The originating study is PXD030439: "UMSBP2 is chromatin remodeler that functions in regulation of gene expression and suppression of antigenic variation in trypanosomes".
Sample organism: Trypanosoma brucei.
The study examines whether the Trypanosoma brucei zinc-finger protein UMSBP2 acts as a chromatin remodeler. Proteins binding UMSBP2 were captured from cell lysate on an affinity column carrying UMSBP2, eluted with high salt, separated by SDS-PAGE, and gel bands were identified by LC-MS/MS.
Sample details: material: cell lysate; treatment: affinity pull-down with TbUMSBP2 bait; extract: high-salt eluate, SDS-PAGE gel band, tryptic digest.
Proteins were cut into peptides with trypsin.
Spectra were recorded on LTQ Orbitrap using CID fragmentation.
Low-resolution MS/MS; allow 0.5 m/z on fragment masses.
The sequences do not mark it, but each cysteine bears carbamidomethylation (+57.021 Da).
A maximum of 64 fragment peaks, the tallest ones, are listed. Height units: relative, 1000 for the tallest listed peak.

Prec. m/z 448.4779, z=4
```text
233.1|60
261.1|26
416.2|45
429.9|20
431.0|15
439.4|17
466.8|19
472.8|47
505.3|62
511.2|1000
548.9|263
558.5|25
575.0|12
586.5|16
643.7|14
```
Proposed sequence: FLDENTKYHLNPSGR
Conf.: near certain
Molecular formula: C79H119N23O25; Theoretical neutral mass: 1789.8747 Da; Mass error: +4.3 ppm; Explained intensity: 89%; Observed mass: 1789.882 Da
Peak labels: 416.2: y4+ | 511.2: y13+++ | 548.9: y14+++ +L | 261.1: b2+ +FL | 505.3: b4+ +DE | 233.1: a2+